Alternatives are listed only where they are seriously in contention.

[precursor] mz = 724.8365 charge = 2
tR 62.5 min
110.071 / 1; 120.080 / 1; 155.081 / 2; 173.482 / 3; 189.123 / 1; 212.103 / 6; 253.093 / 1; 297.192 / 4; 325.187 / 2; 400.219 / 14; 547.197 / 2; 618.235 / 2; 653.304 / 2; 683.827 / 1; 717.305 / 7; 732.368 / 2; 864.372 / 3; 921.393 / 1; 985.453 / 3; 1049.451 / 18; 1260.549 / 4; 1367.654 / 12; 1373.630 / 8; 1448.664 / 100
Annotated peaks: precursor (1448.664) | b9 (1049.451) | y5 (400.219) | b13 (1373.630) | b6 (717.305) | internal-PGG (212.103) | b12 (1260.549) | b7 (864.372) | b9-CH4SO (985.453) | b5 (618.235) | internal-PGGL (325.187) | b4 (547.197) | y8 (732.368) | b6-CH4SO (653.304) | b8 (921.393) | imm. H (110.071) | y2 (189.123) | imm. F (120.080)
Suggested sequence: FM[+15.9949]HDAVFGQPGGLG
Estimated confidence: confident, 99%
Alternatives: n/a
Mass error: +2.1 ppm
Share of listed intensity explained: 89%
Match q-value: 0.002
Protein's organism: Homo sapiens
Order not fixed by the main ion series: F1-D4, P10-G12

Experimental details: The sample was obtained from Homo sapiens. The sample: run type: fraction series; strain: SK-N-MC expressing HLA-A*02:01; material: cells; health: Ewing sarcoma; treatment: untreated; extract: HLA class I peptides (bb7.2 immunoprecipitation); fraction: 3. Keep in mind that nobody digested this sample with a protease before measuring it. MS/MS acquired on Orbitrap Fusion.